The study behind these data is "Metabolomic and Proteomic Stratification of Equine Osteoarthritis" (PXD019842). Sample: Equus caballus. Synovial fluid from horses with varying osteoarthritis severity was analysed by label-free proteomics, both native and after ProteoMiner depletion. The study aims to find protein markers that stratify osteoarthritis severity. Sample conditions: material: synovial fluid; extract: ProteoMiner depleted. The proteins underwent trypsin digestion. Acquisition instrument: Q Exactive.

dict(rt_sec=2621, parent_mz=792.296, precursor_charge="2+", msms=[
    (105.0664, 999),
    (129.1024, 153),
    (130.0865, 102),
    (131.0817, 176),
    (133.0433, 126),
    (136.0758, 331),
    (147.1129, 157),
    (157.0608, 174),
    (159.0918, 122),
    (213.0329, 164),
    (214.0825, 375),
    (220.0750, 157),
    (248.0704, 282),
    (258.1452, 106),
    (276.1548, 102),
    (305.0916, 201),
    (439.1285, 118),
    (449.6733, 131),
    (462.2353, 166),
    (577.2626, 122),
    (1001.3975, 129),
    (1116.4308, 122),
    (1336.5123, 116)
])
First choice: SC[+57.0215]GYDTC[+57.0215]YDWEK
P(correct): 99%
Alternatives: none close
Chemical formula: C67H90N16O25S2 | Calculated monoisotopic mass: 1582.5704 Da | Intensity explained: 56% | Bond coverage: 8 of 11 | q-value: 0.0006 | Source protein: Complement component C6 (C6, A0A5F5PZ48) | Position in protein: 881-892 | Observed mass: 1582.577 Da | Order not fixed by the main ion series: S1-C2, T6-Y8
Ions assigned: 136.08 Imm-Y; 248.07 b2; 305.09 b3; 462.24 y3; 220.08 a2; 147.11 y1; 129.10 y1-H2O; 1001.40 y7; 133.04 Imm-C(cam); 159.09 Imm-W; 577.26 y4; 1116.43 y8; 439.13 int. C[+57.0215]YD; 1336.51 y10; 258.15 y2-H2O; 276.15 y2; 130.09 y1-NH3